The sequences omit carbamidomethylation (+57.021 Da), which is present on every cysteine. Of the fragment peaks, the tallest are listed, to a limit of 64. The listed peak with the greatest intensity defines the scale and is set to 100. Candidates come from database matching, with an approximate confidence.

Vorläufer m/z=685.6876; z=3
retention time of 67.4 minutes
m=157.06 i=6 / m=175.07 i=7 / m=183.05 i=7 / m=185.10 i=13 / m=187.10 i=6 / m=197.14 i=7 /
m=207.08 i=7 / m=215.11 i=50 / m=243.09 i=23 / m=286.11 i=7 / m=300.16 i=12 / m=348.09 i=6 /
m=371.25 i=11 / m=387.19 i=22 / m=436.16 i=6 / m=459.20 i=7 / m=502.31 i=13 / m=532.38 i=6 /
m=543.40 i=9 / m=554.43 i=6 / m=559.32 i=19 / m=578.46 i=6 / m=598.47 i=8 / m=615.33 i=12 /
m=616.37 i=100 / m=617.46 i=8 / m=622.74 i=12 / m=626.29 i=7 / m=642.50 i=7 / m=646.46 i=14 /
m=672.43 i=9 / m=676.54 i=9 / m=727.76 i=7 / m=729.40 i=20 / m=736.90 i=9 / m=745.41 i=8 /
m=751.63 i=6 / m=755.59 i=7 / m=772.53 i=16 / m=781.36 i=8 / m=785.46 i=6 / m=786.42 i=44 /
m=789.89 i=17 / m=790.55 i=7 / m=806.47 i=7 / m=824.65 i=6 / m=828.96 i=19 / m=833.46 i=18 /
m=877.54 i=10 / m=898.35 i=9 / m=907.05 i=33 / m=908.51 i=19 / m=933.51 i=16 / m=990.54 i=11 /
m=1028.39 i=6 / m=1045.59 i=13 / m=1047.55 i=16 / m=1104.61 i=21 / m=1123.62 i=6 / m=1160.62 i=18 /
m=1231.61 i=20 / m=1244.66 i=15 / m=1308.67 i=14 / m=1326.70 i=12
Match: ELFSPLHALNFGIGGDTTR[Label:13C(6)15N(4)]
Assignment confidence: very strong, 99%
Formula: C86[13C]6H141N21[15N]4O28
Intensity explained: 59%
Bonds covered: 14 of 18
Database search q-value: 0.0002
Protein: Platelet-activating factor acetylhydrolase IB subunit alpha2 (PAFAH1B2, P68402)
Position in protein: 61-79
Taxon: Homo sapiens
Observed mass: 2054.041 Da
Order not shown by the fragments: E1-L2, P5-H7, I13-G14
Peak identities: 185.10 [y1], 286.11 [y2], 387.19 [y3], 502.31 [y4], 559.32 [y5], 729.40 [y7], 786.42 [y8], 933.51 [y9], 1047.55 [y10], 1160.62 [y11], 1231.61 [y12], 789.89 [y15^2+], 833.46 [y16^2+], 907.05 [y17^2+], 243.09 [b2], 1326.70 [b12], 459.20 [b4-H2O], 806.47 [b7-H2O], 990.54 [b9-H2O], 1104.61 [b10-H2O], 1308.67 [b12-H2O], 215.11 [a2], 616.37 [y6 or y12^2+]

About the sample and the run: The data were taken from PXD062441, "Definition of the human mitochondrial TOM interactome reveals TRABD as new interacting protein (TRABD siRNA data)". The sample material stems from Homo sapiens. Conditions of this sample: strain: HEK293 Flp-In T-REx; material: whole cell lysate; medium: SILAC DMEM high glucose with 10% dialyzed FBS; time: 72 h after siRNA transfection; silac mix: TRABD siRNA versus non-targeting siRNA. Peptides were generated by digestion with trypsin. Precursors were fragmented using HCD; instrument: Orbitrap Ascend. Fragment m/z values are accurate only to about 0.5.